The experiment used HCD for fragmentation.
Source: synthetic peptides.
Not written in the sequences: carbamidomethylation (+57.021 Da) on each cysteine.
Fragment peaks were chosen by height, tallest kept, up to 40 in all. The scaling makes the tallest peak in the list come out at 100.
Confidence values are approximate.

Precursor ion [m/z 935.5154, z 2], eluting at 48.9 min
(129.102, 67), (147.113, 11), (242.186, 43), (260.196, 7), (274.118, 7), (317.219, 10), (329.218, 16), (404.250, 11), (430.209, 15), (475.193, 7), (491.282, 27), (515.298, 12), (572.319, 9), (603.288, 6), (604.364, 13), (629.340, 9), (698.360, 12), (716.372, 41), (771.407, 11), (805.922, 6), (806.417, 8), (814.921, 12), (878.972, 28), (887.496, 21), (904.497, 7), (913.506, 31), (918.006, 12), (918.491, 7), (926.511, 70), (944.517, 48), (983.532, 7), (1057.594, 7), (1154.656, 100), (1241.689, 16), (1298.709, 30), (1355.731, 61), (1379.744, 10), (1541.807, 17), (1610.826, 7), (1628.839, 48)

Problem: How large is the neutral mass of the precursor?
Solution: It comes to 1869.016 Da, via (m/z − 1.00728) × 2.

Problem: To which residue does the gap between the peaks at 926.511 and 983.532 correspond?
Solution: The gap equals 57.021 and corresponds to glycine (G), which has a residue mass of 57.021.

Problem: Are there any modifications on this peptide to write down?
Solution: No reportable modification.

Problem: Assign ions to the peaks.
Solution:
- 129.102: y1-H2O
- 147.113: y1
- 242.186: b2
- 260.196: y2
- 274.118: int SW
- 317.219: y3
- 329.218: b3
- 404.250: y4
- 491.282: y5
- 515.298: b4
- 572.319: b5
- 604.364: y6
- 629.340: b6
- 698.360: b7-H2O
- 716.372: b7
- 771.407: y15++
- 805.922: b16++
- 806.417: y16-NH3++
- 814.921: y16++
- 878.972: y17++
- 887.496: y8
- 926.511: b9
- 944.517: y9
- 983.532: b10
- 1057.594: y10
- 1154.656: y11
- 1241.689: y12
- 1298.709: y13
- 1355.731: y14
- 1379.744: b13
- 1541.807: y15
- 1610.826: b16
- 1628.839: y16

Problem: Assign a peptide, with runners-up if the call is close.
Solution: LKSWGGSPLGPWLSSGLK, probability 0.99

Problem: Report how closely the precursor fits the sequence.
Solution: By calculation the m/z is 935.5147, which means an error of +0.7 ppm.

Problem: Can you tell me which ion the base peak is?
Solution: The peak at m/z 1154.656 is the ion y11, which here means the last 11 residues (PLGPWLSSGLK), charge 1+.

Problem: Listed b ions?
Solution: b2, b3, b4, b5, b6, b7, b9, b10, b13 and b16.